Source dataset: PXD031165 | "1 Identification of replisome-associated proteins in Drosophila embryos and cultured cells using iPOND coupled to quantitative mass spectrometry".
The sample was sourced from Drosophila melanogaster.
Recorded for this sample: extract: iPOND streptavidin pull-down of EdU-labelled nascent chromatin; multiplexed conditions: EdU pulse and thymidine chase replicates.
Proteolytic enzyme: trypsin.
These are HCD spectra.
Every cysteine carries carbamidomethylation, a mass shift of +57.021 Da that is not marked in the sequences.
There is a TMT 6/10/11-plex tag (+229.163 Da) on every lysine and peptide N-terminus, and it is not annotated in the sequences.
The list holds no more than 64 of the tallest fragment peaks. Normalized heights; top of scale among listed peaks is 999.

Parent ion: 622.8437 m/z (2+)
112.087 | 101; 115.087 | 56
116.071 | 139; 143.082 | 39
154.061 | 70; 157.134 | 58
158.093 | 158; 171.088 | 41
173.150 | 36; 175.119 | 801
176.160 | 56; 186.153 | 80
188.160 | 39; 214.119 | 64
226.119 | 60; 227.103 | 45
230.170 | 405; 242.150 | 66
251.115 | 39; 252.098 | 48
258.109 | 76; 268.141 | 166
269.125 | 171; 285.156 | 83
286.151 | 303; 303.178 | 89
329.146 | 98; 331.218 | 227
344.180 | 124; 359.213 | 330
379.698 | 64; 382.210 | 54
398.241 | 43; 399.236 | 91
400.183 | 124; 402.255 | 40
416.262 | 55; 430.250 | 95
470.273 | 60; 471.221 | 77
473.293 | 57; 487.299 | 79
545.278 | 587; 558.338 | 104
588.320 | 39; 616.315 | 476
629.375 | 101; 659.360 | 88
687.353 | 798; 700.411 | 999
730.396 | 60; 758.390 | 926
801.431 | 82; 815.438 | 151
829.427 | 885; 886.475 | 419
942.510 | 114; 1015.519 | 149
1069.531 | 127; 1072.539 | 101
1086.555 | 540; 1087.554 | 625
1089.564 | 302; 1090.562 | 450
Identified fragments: 700.411 [y7], 758.390 [b6], 829.427 [b7], 175.119 [y1], 687.353 [b5], 545.278 [b3], 616.315 [b4], 886.475 [y9], 230.170 [cleaved tag], 359.213 [b1], 286.151 [y2-NH3], 331.218 [a1], 158.093 [y1-NH3], 815.438 [y8], 942.510 [b8], 558.338 [y5], 629.375 [y6], 112.087 [imm R-NH3], 329.146 [internal ADAA], 430.250 [b2], 399.236 [y3-NH3], 303.178 [y2], 659.360 [a5], 285.156 [internal AAAA], 801.431 [a7], 487.299 [y4], 258.109 [internal ADA], 242.150 [internal IQ], 214.119 [internal AAA], 730.396 [a6], 470.273 [y4-NH3], 115.087 [internal AA-CO], 416.262 [y3], 402.255 [a2], 588.320 [a4], 143.082 [internal AA]
Proposed peptide: EADAAAAIQR [99%]
Mass error: +0.4 ppm; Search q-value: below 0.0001; Protein match: Large ribosomal subunit protein mL64 (CRIF, Q9VP13); Precursor neutral mass: 1243.673 Da; Residues whose order the peaks leave open: none